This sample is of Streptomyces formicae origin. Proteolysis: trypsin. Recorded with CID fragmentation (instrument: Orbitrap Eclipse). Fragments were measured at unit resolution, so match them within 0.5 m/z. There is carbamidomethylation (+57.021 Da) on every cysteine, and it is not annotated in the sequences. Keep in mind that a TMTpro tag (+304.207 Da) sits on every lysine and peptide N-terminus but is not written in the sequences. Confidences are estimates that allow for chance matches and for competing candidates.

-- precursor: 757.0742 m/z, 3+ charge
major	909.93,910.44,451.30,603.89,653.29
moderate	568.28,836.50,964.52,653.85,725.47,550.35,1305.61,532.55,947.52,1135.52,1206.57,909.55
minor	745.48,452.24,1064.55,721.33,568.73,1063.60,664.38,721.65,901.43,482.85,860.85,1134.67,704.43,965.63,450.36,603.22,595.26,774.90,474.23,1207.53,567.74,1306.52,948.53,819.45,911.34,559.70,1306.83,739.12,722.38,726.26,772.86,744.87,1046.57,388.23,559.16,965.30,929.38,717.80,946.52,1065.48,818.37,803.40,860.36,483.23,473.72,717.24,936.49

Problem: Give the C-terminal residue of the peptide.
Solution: Residue: lysine (K).

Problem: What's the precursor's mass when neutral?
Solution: By the relation M = (m/z − 1.00728) × 3, M is 2268.201 Da.

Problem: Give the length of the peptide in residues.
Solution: Peptide length = 16 residues.

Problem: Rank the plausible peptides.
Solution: AYDAPNQAAVQDGNVK
Confidence: secure
Runners-up: none

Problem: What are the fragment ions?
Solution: 451.30 = y1+; 452.24 = y1+ iso1; 550.35 = y2+; 568.28 = b8++ or y8++; 653.29 = b10++; 664.38 = y3+; 704.43 = y4-NH3+; 721.33 = y4+; 725.47 = b4+; 772.86 = y12++; 774.90 = b12++; 803.40 = b13++; 819.45 = y5-NH3+; 836.50 = y5+; 860.36 = b14++; 909.93 = b15++; 936.49 = b6+; 946.52 = y6-H2O+; 947.52 = y15++ or y6-NH3+; 964.52 = y6+; 1063.60 = y7+; 1064.55 = b7+; 1065.48 = b7+ iso1; 1134.67 = y8+; 1135.52 = b8+; 1206.57 = b9+; 1207.53 = b9+ iso1; 1305.61 = b10+; 1306.52 = b10+ iso1

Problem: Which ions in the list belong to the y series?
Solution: y1, y2, y3, y4, y5, y6, y7, y8 and y12.

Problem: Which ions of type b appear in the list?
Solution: b4, b6, b7, b8, b9, b10, b12, b13, b14 and b15.

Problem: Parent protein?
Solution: Putative secreted protein (KY5_0172, A0A291Q0G6), residues 486 to 501.

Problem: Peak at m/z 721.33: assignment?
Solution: The ion at m/z 721.33 is y4+, corresponding to the last 4 residues (GNVK), charge 1+.